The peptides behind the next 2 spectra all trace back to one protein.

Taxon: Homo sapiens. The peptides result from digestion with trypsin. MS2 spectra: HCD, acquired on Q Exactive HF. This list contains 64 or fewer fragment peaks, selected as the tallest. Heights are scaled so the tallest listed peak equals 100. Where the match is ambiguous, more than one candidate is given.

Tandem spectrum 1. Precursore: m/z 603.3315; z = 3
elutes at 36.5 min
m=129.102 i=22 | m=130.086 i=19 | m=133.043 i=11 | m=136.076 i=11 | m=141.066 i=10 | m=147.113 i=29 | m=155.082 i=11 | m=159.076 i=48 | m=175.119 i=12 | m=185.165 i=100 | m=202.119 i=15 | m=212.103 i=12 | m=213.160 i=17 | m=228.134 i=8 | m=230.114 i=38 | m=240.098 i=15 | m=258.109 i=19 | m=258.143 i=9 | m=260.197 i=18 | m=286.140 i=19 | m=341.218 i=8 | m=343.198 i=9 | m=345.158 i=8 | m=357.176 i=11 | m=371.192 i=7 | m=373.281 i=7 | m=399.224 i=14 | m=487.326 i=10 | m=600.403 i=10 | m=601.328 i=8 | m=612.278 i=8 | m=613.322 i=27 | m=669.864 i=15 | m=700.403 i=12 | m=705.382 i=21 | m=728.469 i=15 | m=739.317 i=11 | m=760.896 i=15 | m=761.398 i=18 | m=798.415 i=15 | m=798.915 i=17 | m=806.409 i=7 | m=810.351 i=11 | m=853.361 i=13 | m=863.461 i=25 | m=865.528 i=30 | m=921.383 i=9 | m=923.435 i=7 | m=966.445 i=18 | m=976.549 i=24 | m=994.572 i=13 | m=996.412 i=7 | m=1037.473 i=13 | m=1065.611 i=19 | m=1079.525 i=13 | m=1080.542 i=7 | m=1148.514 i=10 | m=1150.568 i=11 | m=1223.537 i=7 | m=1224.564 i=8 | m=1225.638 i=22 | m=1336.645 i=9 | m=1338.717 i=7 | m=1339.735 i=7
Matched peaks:
147.113,y1 +K
260.197,y2 +I
373.281,y3 +L
487.326,y4 +N
600.403,y5 +I
728.469,y6 +Q
865.528,y7 +H
994.572,y8 +E
1065.611,y9 +A
1225.638,y10 +C(cam)
613.322,y10(2+)
1338.717,y11 +L
669.864,y11(2+)
705.382,y12(2+) +A
798.415,y13(2+) +E(cam)
213.160,b2 +LV
399.224,b3 +E(cam)
129.102,y1-H2O
130.086,y1-NH3
976.549,y8-H2O
185.165,a2
228.134,int(IN)
230.114,int(E(cam)A-CO)
240.098,int(E(cam)A-H2O)
258.109,int(E(cam)A)
258.143,int(VE(cam)-CO)
286.140,int(VE(cam))
341.218,int(INL)
345.158,int(ALC(cam))
357.176,int(VE(cam)A)
371.192,int(E(cam)AL)
133.043,C(cam) immonium
798.915,y13(2+) M+1
Putative peptide: LVE(cam)ALC(cam)AEHQINLIK
Confidence: highly likely, 90%

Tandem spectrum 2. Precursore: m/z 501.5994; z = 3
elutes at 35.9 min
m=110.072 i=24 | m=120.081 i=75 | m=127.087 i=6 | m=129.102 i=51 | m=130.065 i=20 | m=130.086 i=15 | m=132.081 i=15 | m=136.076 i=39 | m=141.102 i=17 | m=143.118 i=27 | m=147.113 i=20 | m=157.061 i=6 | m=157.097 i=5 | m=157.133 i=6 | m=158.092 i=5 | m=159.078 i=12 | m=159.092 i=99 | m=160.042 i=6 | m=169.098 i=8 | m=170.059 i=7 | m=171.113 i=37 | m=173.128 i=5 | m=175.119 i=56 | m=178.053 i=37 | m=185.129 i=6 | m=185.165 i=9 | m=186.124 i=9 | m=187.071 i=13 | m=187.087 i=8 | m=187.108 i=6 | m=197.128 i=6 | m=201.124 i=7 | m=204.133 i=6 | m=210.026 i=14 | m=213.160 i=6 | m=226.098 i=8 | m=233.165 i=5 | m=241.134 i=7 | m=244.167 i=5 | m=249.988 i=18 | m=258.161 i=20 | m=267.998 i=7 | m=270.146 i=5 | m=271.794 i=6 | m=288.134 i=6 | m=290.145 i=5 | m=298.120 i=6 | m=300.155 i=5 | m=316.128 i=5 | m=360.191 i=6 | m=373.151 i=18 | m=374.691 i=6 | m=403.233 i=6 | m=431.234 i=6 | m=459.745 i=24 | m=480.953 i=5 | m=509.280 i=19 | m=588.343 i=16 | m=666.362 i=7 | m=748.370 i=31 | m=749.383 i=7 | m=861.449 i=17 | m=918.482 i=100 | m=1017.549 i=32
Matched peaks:
175.119,y1 +R
290.145,y2 +D
403.233,y3 +I
588.343,y4 +K(cam)
748.370,y5 +C(cam)
374.691,y5(2+)
861.449,y6 +L
431.234,y6(2+)
918.482,y7 +G
459.745,y7(2+)
1017.549,y8 +V
509.280,y8(2+)
171.113,b2 +LG
300.155,b3 +E
158.092,y1-NH3
143.118,a2
129.102,int(VG-CO)
157.097,int(VG)
159.078,int(GE-CO)
187.071,int(GE)
288.134,int(EW-CO)
298.120,int(EW-H2O)
316.128,int(EW)
373.151,int(GEW)
159.092,W immonium
Putative peptide: LGEWVGLC(cam)K(cam)IDR
Confidence: highly likely, 90%

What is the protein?
Small ribosomal subunit protein eS12 (RPS12, P25398).

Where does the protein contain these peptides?
LVEALCAEHQINLIK (64-78), LGEWVGLCKIDR (85-96).

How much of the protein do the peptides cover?
20% of the sequence (27 out of 132 residues).